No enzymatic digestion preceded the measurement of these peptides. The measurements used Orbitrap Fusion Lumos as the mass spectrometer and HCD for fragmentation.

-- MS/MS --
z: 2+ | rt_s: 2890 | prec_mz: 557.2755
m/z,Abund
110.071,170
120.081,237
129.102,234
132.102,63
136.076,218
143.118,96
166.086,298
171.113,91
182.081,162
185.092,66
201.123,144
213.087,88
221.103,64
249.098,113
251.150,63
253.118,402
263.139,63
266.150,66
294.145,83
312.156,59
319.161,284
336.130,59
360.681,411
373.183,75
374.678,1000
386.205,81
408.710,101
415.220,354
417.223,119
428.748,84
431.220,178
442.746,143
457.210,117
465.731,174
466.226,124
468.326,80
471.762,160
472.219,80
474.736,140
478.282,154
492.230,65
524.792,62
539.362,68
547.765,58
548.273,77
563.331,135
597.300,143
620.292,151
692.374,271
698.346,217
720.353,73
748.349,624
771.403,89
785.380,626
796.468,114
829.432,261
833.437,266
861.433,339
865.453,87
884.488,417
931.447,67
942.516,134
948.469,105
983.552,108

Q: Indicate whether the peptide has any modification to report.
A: Yes. On the peptide: cyclisation to pyroglutamate on the N-terminus.

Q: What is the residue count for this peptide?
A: The peptide has 9 residues.

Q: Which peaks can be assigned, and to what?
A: 374.68 is b(6)^2, 748.35 is b(6), 253.12 is y(2), 861.43 is b(7), 166.09 is y(1), 833.44 is a(7), 120.08 is imm F, 431.22 is b(7)^2, 465.73 is b(8)-H2O^2, 110.07 is imm H, 620.29 is b(5), 474.74 is b(8)^2, 466.23 is b(8)-NH3^2, 249.10 is b(2), 948.47 is b(8), 865.45 is y(7), 548.27 is precursor-H2O^2, 720.35 is a(6), 931.45 is b(8)-NH3, 492.23 is b(4), 221.10 is a(2), 336.13 is b(3)

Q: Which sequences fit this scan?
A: [Gln->pyro-Glu]-QHSRQQLSF
Reliability: firm
Next best: none
Probable co-eluting peptide: AVIHEIQRF/2 at m/z 556.81, with 171.11 is b(2), 563.33 is y(4), 692.37 is y(5), 829.43 is y(6), 942.52 is y(7)